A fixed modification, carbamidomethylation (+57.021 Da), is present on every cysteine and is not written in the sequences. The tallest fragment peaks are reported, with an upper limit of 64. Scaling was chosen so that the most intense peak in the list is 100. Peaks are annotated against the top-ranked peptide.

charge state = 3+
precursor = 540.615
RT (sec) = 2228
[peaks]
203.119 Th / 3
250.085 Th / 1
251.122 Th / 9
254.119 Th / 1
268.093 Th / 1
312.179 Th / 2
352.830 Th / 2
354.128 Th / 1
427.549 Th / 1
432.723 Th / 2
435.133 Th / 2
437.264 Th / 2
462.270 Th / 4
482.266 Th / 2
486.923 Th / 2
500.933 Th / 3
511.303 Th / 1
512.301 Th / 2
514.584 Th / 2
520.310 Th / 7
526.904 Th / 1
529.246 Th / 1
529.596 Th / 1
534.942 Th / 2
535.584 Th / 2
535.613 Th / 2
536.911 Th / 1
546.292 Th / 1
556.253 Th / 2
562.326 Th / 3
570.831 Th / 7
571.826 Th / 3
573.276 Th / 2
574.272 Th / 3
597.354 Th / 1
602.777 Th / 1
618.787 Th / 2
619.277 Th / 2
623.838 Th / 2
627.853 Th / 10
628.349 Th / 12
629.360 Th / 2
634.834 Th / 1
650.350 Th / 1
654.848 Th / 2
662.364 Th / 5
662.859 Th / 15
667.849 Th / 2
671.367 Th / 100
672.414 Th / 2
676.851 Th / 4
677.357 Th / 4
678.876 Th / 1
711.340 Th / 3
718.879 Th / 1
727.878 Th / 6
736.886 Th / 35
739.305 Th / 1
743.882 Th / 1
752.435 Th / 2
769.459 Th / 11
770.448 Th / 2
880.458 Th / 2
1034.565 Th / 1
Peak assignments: 462.27 y_4, 672.41 y_6, 769.46 y_7, 520.31 y_9(2+), 570.83 y_10(2+), 627.85 y_11(2+), 671.37 y_12(2+), 736.89 y_13(2+), 752.44 y_7-NH3, 511.30 y_9-H2O(2+), 562.33 y_10-NH3(2+), 662.36 y_12-H2O(2+), 662.86 y_12-NH3(2+), 727.88 y_13-H2O(2+), 251.12 a_2, 534.94 precursor-NH3(3+), 628.35 y_11(2+) isotope
Ranked matches:
1. FMSNTNRPPLSLSR, probability 0.99
PTMs: none
Molecular formula: C69H114N22O21S
Theoretical neutral mass: 1618.8250 Da
Intensity explained: 72%
Backbone bonds with an ion: 8 of 13
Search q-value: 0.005
Observed mass: 1618.823 Da
Order not fixed by the main ion series: N6-R7, P9-L10, S11-R14

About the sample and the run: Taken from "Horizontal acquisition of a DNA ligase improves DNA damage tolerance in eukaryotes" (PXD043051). The biological source of the sample is Adineta vaga. Sample conditions: material: whole animal soluble protein extract. The proteins underwent trypsin digestion. Recorded on timsTOF Pro.